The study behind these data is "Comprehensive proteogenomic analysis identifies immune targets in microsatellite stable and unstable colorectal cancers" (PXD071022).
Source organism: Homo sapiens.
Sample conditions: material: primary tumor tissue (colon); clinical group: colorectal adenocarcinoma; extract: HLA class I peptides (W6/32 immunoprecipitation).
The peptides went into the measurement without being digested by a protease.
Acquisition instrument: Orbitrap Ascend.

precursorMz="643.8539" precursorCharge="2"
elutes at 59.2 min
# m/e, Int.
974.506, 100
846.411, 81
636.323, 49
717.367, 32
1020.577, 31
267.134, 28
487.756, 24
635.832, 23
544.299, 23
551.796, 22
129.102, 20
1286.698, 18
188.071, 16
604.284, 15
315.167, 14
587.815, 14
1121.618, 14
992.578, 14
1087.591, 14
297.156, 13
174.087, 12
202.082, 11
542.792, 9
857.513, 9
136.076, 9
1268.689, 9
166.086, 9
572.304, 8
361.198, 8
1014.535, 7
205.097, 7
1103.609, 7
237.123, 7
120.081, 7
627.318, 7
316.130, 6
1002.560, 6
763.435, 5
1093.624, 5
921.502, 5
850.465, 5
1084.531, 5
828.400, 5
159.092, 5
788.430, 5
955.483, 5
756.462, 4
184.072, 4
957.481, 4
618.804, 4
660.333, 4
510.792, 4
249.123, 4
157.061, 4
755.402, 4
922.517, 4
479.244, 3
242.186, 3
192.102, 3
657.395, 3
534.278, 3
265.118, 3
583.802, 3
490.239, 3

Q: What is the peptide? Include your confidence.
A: {"YTKKELSAVTF": 0.99}

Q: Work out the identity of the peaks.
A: 120.08 = imm. F | 136.08 = imm. Y | 166.09 = y(1) | 237.12 = a(2) | 249.12 = y(2)-H2O | 265.12 = b(2) | 267.13 = y(2) | 510.79 = b(9)(2+) | 763.44 = b(6) | 850.47 = b(7) | 921.50 = b(8) | 992.58 = a(9) | 1002.56 = b(9)-H2O | 1020.58 = b(9) | 1093.62 = a(10) | 1103.61 = b(10)-H2O | 1121.62 = b(10) | 1286.70 = parent
Probable co-eluting peptide: NSIKELNERW (2+), giving 202.08 = b(2) | 205.10 = y(1) | 315.17 = b(3) | 361.20 = y(2) | 490.24 = y(3) | 572.30 = b(5) | 604.28 = y(4) | 717.37 = y(5) | 846.41 = y(6) | 974.51 = y(7) | 1087.59 = y(8)